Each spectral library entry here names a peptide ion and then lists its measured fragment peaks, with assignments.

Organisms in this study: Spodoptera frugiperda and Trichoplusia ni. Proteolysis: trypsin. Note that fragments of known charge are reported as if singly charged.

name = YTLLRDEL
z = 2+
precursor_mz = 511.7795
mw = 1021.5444
   ProductMz    abundance          ion
    120.0805            5
    121.5198            2
    129.1024            3
    130.0654            3
    132.1027            3           y1
    136.0760           63        imm Y
    147.1124            3
    149.1247            2
    159.0919            4
    173.1303            3
    175.0851            3
    175.1189            3
    178.2374           11
    187.0865           11
    192.1021           29
    197.1283            4
    226.1539            3
    230.1281            4
    237.1240           42           a2
    247.1069           12       b2-H2O
    254.1495           12
    265.1189           11           b2
    297.1184            3
    341.1453            4
    365.1836            3
    382.2080            3
    440.2168           12
    466.2310            3
    494.2247           11
    508.2744            3
    532.2753            9           y4
    549.2968            5
    598.2112            4
    627.3490            5       y5-H2O
    645.3595           43           y5
    669.9435            3
    758.4440          100           y6
    764.4288            5
    818.4757            4
    859.4893           68           y7
    869.4676            5
Confidence: 99%

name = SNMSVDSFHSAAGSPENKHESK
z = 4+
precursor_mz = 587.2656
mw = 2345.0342
   ProductMz    abundance          ion
    129.1025            7       y1-H2O
    147.1125            6           y1
    157.0605           17
    159.1126           21 internal SV-CO
    159.1404            4
    174.0870           18           a2
    185.0561           19       b2-NH3
    187.1086           16  internal SV
    191.0848            8
    202.0825           77           b2
    234.1459           16           y2
    240.0978            9
    316.0962            8       b3-NH3
    333.1233            8           b3
    341.2181           17
    375.1314            5
    385.1190            7
    403.1305            8       b4-NH3
    440.2879            8
    493.5752            6       y14+++
    500.2498           11           y4
    554.8088            7
    565.9296            5
    571.6046           18       y16+++
    574.2419            5
    603.9518            6
    609.9487           36       y17+++
    637.2936            8
    643.6423            6
    665.9767            7
    666.3192           18
    715.6671            7       y20+++
    742.3821            8           y6
    774.3507            6
    813.4007            7
    847.8984            9    y16-H2O++
    857.4194            7
    915.4114            7
    968.4824           56           y8
   1007.4706           26        y19++
   1195.5096            6
   1254.5978            5          y12
   1341.6414           42          y13
   1478.7021           42          y14
   1827.8326          100          y17
   1834.8577            6
   1926.8967           85          y18
   2013.9321           80          y19
Confidence: 99%

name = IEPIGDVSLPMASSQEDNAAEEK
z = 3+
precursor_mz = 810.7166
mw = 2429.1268
   ProductMz    abundance          ion
    129.1022            5       y1-H2O
    147.1127            3           y1
    157.1333            5
    178.2082            2
    183.1496            6
    185.1286           12
    201.1050            4
    204.1349            6
    211.1438            3
    215.1389            8           a2
    229.1003            5
    243.1339            6           b2
    276.1555            4           y2
    286.1449            2
    298.2128           12
    300.1382            7 internal PMA
    314.1459            3
    341.1833            4
    382.2088            2
    383.1931           16 internal PIGD
    390.2191            4
    427.2305            5
    454.2639            5
    476.2342            7           y4
    482.2600            8 internal PIGDV
    498.2684            5
    501.3144            2
    506.2832            6
    540.3179            5
    547.2766            4           y5
    551.2834            4
    569.2924            2 internal PIGDVS
    572.3535            3
    611.3497            5
    643.3982            3
    661.3228            7           y6
    664.3670            7
    682.3830            7
    714.4233            5
    753.8237            7        y14++
    754.3367            5
    767.3994            2
    776.3443            9           y7
    785.4641            6
    793.4100            2       b8-H2O
    905.3826           16           y8
    951.5076            8
    991.5162            3
   1011.5592          100
   1015.4242            6       y9-H2O
   1033.4440            7           y9
   1050.5846            3
   1082.5956           10
   1120.4742           10          y10
   1139.6241           10
   1196.6410           18
   1207.5016           19          y11
   1253.6636           39
   1278.5363            9          y12
   1324.7096           22
   1506.6436            8          y14
   1556.7845            3
   1990.0038            2
   2428.3210           19
Confidence: 99%

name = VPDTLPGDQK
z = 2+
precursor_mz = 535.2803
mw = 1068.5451
   ProductMz    abundance          ion
    129.1025            4       y1-H2O
    130.0860            1       y1-NH3
    147.1130            4           y1
    149.0450            1
    159.1129            1
    167.0560            2
    169.1338            8           a2
    185.0923            4 internal PD-CO
    197.1289            5           b2
    213.0873           15  internal PD
    229.0823            2
    239.0950            1
    240.1351            1
    257.1610            6       y2-H2O
    258.1443           10       y2-NH3
    270.1088            4 internal PGD
    272.1249            2
    275.1715           13           y2
    296.1247            5 internal PDT-H2O
    299.0620           16
    300.1198            6
    312.1552            3           b3
    314.1349           17 internal PDT
    344.9795            1
    355.2001            1
    359.0286            2
    381.2130            4
    383.1928            3 internal LPGD
    390.1977            1           y3
    395.1926            2       b4-H2O
    398.1666            5 internal PGDQ
    399.2247            6
    409.2094            7
    413.2051            4           b4
    415.0371            6
    416.1789            2
    427.2189           12 internal PDTL
    447.2209            3           y4
    498.2943            4
    503.1108            2
    508.2742            2       b5-H2O
    527.2455            3       y5-NH3
    544.2732           83           y5
    640.3672           12
    657.3591           11           y6
    661.3524            1
    678.3076            1
    696.3219            7
    758.4050           22           y7
    795.3865            4           b8
    855.4222            4       y8-H2O
    873.4318           39           y8
    952.4727           16       y9-H2O
    970.4847          100           y9
   1051.5349            7
   1069.5560           14    precursor
Confidence: 99%

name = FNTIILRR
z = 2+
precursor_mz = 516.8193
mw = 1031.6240
   ProductMz    abundance          ion
    120.0811            3        imm F
    136.0760            2
    175.1191            6           y1
    199.1801            1
    214.1546            1
    262.1181            2           b2
    287.1628            1
    363.1657            1           b3
    401.2872            2
    448.7680            1
    499.3031            1
    507.8126            2 precursor-H2O++
    508.3067            2 precursor-NH3++
    508.7648            2
    540.3630            3       y4-NH3
    557.3892            1           y4
    573.3179            5
    653.4459            2       y5-NH3
    754.4941            3       y6-NH3
    771.5236            1           y6
    793.4037            5
    805.4313            2
    858.5207            1           b7
    868.5359            1       y7-NH3
    876.5303            1
    885.5606            2           y7
   1032.6317          100    precursor
Confidence: 99%